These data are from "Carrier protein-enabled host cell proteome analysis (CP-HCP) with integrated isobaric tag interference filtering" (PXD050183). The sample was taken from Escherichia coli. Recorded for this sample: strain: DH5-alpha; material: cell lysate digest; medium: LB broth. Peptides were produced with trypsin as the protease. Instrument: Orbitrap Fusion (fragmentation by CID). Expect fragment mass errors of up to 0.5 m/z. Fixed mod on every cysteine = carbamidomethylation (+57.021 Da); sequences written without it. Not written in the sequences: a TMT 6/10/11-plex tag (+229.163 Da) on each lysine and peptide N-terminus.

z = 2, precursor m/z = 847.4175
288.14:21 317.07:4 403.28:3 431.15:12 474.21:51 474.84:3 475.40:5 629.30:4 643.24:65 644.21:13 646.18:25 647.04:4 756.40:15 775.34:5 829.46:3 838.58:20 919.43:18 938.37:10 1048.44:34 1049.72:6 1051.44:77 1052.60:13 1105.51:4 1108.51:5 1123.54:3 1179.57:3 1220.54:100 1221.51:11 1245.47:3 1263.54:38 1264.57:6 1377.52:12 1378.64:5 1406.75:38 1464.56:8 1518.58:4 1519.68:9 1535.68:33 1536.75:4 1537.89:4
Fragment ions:
* 1220.54 = b9
* 1051.44 = y9
* 643.24 = b4
* 474.21 = y4
* 1406.75 = b11
* 1263.54 = y11
* 1048.44 = b7
* 646.18 = y6
* 288.14 = y2
* 838.58 = precursor-H2O(2+)
* 919.43 = b6
* 756.40 = b5
* 1052.60 = y9 13C
* 644.21 = b4 13C
* 1377.52 = y12
* 431.15 = b2
* 1221.51 = b9 13C
* 938.37 = y8
* 1519.68 = b12
* 1264.57 = y11 13C
* 775.34 = y7
* 317.07 = b1
* 647.04 = y6 13C
* 629.30 = y6-NH3
* 1105.51 = b8
* 403.28 = a2
* 1245.47 = y11-H2O
Candidates:
1) SNPDLYEGDGELR [very high]
Mods: only the fixed ones; Precursor mass error: +2.8 ppm; Backbone bonds with an ion: 10 of 12; Protein: Chaperone protein HtpG (htpG, P0A6Z5); Location: 52-64; Observed mass: 1692.820 Da; Order not shown by the fragments: P3-D4, G10-E11